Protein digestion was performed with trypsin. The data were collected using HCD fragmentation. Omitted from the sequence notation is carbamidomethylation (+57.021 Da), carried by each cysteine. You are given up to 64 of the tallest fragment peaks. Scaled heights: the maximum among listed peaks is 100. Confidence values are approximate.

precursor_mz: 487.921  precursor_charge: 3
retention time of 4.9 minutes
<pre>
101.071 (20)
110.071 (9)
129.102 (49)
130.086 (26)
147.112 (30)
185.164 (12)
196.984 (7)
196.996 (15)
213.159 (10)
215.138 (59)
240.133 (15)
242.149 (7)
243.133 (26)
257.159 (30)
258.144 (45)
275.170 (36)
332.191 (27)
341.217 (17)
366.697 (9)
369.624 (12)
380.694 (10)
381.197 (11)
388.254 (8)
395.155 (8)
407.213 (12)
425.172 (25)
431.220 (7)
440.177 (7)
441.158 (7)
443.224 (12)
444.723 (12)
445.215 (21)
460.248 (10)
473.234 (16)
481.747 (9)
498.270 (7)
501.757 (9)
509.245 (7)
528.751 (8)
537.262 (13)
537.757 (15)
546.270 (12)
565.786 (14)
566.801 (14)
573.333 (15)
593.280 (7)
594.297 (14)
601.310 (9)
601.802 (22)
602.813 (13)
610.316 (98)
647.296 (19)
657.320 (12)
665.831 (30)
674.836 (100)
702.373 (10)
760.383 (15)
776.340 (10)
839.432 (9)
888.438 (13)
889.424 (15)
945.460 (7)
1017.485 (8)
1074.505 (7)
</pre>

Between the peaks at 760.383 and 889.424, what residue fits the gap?
The interval measures 129.041 and matches glutamate (E), residue mass 129.043.

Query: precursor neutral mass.
The expression (m/z − 1.00728) × 3 evaluates to 1460.741 Da.

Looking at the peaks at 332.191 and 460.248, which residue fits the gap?
A difference of 128.057 is observed; it matches glutamine (Q), residue mass 128.059.

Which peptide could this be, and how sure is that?
IESHRHELQGQK
Confidence in the match: 99%

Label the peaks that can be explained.
674.836 → y(11)²⁺
610.316 → y(10)²⁺
215.138 → a(2)
129.102 → y(1)-H2O
258.144 → y(2)-NH3
275.170 → y(2)
257.159 → y(2)-H2O
665.831 → y(11)-H2O²⁺
147.112 → y(1)
332.191 → y(3)
130.086 → y(1)-NH3
243.133 → b(2)
601.802 → y(10)-NH3²⁺
445.215 → b(7)²⁺
101.071 → Q immonium
889.424 → b(7)
573.333 → y(5)
760.383 → b(6)
594.297 → b(10)²⁺
565.786 → b(9)²⁺
566.801 → y(9)²⁺
443.224 → y(4)-NH3
407.213 → y(10)³⁺
381.197 → int(SHR)
460.248 → y(4)
380.694 → b(6)²⁺
702.373 → y(6)
110.071 → H immonium
601.310 → y(10)-H2O²⁺
839.432 → y(7)
501.757 → b(8)²⁺
242.149 → int(LQ)
498.270 → y(8)²⁺